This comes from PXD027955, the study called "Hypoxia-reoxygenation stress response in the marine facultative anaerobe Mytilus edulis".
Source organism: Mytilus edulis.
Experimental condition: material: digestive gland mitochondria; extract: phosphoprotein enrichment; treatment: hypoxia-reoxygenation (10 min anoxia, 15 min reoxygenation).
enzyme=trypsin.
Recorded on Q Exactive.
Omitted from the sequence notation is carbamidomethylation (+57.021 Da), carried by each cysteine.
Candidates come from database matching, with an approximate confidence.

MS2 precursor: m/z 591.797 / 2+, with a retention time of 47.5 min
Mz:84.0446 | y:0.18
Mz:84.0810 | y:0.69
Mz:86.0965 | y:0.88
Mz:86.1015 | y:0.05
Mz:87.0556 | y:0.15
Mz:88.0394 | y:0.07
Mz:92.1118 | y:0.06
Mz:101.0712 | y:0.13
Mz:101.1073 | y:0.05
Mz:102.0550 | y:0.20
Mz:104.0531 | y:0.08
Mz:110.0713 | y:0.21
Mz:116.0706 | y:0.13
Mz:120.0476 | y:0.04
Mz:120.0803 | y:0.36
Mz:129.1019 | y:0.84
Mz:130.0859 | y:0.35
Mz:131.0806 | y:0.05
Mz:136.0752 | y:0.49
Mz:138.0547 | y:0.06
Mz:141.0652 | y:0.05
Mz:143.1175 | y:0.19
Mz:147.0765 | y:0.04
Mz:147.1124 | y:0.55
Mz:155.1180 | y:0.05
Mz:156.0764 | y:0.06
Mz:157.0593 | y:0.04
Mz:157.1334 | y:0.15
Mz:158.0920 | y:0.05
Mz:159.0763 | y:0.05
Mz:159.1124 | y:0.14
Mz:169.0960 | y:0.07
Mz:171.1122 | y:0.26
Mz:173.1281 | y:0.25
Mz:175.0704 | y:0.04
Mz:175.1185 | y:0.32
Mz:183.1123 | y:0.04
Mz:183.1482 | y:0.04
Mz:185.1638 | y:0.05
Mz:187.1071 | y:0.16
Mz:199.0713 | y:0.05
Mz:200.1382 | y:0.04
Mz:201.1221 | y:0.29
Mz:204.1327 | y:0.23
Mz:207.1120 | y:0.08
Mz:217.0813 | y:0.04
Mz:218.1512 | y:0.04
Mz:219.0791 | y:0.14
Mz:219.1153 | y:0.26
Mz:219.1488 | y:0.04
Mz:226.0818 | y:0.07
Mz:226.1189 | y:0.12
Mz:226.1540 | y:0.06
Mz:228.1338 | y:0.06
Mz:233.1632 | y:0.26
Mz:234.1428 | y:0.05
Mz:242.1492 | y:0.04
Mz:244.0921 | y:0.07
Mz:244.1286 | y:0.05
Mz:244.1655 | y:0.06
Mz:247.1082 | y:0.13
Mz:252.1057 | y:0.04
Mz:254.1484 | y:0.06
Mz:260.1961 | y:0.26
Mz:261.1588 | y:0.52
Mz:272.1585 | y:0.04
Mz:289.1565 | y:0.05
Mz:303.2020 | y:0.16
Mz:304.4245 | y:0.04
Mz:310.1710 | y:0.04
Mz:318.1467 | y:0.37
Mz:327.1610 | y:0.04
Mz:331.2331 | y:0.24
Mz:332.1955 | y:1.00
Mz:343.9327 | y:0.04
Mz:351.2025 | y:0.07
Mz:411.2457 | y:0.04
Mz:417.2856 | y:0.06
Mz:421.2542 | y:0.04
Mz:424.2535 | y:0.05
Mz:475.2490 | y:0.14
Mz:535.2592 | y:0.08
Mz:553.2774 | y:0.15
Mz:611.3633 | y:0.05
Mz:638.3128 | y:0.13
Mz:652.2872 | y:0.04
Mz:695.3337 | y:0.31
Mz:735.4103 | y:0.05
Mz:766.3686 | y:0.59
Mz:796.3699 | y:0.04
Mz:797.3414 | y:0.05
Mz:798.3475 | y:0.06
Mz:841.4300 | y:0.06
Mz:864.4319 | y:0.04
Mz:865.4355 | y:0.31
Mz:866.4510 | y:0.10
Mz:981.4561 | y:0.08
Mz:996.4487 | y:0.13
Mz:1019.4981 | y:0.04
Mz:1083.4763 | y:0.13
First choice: VAM(+15.99)VAGYGDVGK
Confidence: 99%
PTMs: oxidation on M3
Chemical formula: C51H83N13O17S
Calculated mass: 1181.5751 Da
Bond coverage: 9 of 11
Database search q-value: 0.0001
Fragment matches: immonium K-NH3 at 84.0810; immonium D at 88.0394; immonium K at 101.1073; immonium M at 104.0531; y1-H2O at 129.1019; y1-NH3 at 130.0859; immonium Y at 136.0752; a2 at 143.1175; y1 at 147.1124; b2 at 171.1122; y2-NH3 at 187.1071; y2 at 204.1327; int. VAG at 228.1338; b3-CH4SO at 254.1484; y3 at 303.2020; b3 at 318.1467; b5-CH4SO at 424.2535; y5 at 475.2490; y6 at 638.3128; y7 at 695.3337; y8 at 766.3686; y9 at 865.4355